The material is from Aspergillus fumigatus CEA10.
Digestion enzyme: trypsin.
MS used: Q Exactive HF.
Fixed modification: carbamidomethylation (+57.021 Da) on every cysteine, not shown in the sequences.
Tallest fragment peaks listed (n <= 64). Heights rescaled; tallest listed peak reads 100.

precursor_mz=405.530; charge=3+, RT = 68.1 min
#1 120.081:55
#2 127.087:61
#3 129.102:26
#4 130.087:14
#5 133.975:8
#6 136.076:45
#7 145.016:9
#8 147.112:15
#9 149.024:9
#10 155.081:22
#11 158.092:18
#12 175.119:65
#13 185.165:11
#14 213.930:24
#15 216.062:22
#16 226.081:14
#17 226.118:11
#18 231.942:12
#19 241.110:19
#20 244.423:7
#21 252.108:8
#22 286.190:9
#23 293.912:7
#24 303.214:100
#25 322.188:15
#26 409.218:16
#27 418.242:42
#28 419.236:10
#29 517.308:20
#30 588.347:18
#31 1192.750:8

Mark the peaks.
175.119,y1
303.214,y2
418.242,y3
517.308,y4
588.347,y5
155.081,b2
158.092,y1-NH3
286.190,y2-NH3
127.087,a2

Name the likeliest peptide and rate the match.
GPENDNAVDKR [99%]

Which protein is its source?
Acetyl-CoA carboxylase (CUT6, A0A9P8NP38), residues 1347 to 1357.

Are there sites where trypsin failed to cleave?
Cleavage was missed after K10, for a total of 1.

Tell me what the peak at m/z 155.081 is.
Ion: b2. m/z: 155.081. Corresponds to the first 2 residues (GP), charge 1+.